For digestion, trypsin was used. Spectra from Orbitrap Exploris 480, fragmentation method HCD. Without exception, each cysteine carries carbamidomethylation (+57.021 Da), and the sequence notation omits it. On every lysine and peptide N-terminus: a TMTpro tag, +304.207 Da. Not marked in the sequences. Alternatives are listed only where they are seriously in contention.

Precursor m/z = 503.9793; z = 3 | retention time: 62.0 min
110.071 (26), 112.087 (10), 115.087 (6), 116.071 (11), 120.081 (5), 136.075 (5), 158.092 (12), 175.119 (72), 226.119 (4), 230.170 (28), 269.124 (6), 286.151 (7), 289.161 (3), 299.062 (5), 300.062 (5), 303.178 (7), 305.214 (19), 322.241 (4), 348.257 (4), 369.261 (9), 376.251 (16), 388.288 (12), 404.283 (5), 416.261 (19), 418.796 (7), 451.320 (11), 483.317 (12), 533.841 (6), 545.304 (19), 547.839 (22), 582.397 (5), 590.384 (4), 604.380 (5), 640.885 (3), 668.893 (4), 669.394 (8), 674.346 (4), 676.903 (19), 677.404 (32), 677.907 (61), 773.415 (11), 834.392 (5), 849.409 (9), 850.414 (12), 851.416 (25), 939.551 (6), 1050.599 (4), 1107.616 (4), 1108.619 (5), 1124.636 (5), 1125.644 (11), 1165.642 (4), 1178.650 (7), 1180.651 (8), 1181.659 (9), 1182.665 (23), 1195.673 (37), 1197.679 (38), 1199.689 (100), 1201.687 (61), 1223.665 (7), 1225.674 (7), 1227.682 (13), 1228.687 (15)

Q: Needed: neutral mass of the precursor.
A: It comes to 1508.916 Da, via (m/z − 1.00728) × 3.

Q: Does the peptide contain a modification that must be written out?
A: No, there is none to report.

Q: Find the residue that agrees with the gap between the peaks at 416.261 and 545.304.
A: They sit 129.043 apart, and that matches glutamate (E) (residue mass 129.043).

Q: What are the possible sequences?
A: KVEELQR - high, 99%

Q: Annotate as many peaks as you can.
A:
y1: 175.119
y2: 303.178
y3: 416.261
y4: 545.304
y5: 674.346
y6: 773.415
b1^2+: 369.261
b2^2+: 418.796
b3^2+: 483.317
b4^2+: 547.839
b5^2+: 604.380
y1-17: 158.092
y2-17: 286.151
immonium R-17: 112.087
tag ion: 305.214

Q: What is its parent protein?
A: Myosin-7B (MYH7B, A7E2Y1), residues 1311 to 1317 (shared; other genes: 2).

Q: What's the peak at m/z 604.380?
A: For m/z 604.380, the assignment is b5^2+: the first 5 residues (KVEEL), charge 2+.

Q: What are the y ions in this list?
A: y1, y2, y3, y4, y5 and y6.

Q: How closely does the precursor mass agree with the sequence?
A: Theory gives m/z 503.9797; the error is then -0.7 ppm.